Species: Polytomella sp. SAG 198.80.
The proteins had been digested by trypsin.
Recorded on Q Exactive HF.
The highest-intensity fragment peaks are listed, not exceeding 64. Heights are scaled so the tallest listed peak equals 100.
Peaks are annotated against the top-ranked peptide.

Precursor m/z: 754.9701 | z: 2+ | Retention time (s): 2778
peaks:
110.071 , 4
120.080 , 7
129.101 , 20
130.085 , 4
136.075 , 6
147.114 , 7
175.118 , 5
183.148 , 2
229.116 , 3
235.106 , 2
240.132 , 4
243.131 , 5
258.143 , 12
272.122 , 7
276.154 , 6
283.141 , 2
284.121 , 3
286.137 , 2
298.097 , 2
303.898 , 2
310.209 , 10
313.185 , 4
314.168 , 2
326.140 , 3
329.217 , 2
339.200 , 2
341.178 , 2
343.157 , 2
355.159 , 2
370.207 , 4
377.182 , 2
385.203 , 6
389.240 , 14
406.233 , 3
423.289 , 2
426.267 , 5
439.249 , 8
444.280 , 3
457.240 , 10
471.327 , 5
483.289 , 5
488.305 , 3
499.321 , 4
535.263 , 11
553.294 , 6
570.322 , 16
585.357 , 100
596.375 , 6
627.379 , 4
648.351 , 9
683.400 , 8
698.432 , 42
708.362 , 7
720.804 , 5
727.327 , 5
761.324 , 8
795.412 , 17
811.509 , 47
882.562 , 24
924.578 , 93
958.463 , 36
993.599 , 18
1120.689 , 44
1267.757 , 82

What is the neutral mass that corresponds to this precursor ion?
In daltons, 1507.926, from (m/z − 1.00728) × 2.

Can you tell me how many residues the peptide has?
Residues: 14.

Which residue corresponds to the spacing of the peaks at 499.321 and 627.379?
The spacing comes out at 128.058. That corresponds to glutamine (Q), residue mass 128.059.

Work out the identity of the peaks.
y1 +K 147.11; y2 +E 276.15; y3 +L 389.24; y4 +V 488.31; y5 +P 585.36; y8 +ALL 882.56; y12 1267.76; b3 +KIS 329.22; b5 +GL 499.32; b6 +Q 627.38; b8 +AL 811.51; b9 +L 924.58; b11 +PV 1120.69; y1-H2O 129.10; y1-NH3 130.09; y2-H2O 258.14; y9-NH3 993.60; a5 471.33; LE internal 243.13; LPV internal 310.21; LQA internal 313.19; GLQA internal 370.21; LQAL internal 426.27

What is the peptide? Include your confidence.
- KISGLQALLPVLEK, confident, 99%

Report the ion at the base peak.
Identity of m/z 585.357: y5 - the last 5 residues (PVLEK), charge 1+.

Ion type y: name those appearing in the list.
y1, y2, y3, y4, y5, y8 and y12.

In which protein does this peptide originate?
Uncharacterized protein (PPAR00522_LOCUS16354, A0A7S0V829, Polytomella parva), residues 253 to 266.